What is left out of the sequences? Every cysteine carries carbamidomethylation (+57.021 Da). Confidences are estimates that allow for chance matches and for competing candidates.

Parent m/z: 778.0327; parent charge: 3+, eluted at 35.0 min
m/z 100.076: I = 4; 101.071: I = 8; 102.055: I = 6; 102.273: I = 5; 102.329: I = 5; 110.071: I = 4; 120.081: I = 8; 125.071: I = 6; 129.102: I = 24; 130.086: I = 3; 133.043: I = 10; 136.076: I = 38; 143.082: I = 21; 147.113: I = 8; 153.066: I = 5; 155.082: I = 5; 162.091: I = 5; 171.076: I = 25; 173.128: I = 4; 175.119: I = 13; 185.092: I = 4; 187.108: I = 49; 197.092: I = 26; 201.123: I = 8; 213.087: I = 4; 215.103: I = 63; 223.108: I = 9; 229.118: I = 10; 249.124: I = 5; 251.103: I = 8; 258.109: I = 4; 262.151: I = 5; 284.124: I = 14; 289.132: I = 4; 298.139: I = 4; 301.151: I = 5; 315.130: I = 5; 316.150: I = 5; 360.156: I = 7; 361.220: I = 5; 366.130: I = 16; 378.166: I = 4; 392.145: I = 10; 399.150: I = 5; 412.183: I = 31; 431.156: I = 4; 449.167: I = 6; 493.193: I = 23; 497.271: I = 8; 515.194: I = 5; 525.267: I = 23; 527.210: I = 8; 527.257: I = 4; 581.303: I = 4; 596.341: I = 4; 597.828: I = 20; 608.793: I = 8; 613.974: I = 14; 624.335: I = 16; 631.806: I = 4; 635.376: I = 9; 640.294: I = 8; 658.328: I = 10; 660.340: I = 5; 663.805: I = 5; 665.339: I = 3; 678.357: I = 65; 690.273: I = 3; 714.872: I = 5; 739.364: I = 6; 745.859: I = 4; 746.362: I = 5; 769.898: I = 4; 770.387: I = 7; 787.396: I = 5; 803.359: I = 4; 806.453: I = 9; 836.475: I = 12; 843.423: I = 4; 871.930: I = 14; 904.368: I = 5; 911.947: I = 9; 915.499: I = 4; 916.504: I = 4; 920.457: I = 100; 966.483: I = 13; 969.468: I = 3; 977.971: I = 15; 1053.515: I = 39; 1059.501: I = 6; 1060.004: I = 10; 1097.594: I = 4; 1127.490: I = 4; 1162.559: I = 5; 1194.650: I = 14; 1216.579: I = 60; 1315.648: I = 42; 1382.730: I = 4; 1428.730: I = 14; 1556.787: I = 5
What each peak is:
ion	m/z
y1	175.119
y2	262.151
y3	361.220
y5	581.303
y6	678.357
y7	806.453
y8	966.483
y9	1053.515
y9(2+)	527.257
y10	1216.579
y10(2+)	608.793
y11	1315.648
y11(2+)	658.328
y12	1428.730
y12(2+)	714.872
y13	1556.787
y14(2+)	843.423
y15(2+)	871.930
y16(2+)	920.457
y17(2+)	977.971
y18(2+)	1059.501
b2	215.103
b3	378.166
b4	493.193
b8	904.368
y6-H2O	660.340
y13-H2O(2+)	769.898
y13-NH3(2+)	770.387
y16-NH3(2+)	911.947
b2-H2O	197.092
b3-H2O	360.156
a1	100.076
a2	187.108
int. PG	155.082
int. DP-CO	185.092
int. DP	213.087
int. SY-CO	223.108
int. SY	251.103
int. EQ	258.109
int. PGE	284.124
int. CK	289.132
int. GEQ	315.130
int. SYD	366.130
int. DPGE	399.150
int. PGEQ	412.183
int. PGEQI	525.267
int. PGEQIV	624.335
Imm-Q	101.071
Imm-E	102.055
Imm-C(cam)	133.043
Imm-Y	136.076
y18(2+) iso1	1060.004
Candidate sequences:
1. (+26.02)-TSYDPGEQIVYSCKPGYVSR	likely

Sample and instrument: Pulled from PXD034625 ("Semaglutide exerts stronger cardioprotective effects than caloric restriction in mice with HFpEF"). The sample material stems from Mus musculus. The sample: material: blood plasma. Proteins were subjected to digestion with trypsin. Fragmentation: HCD.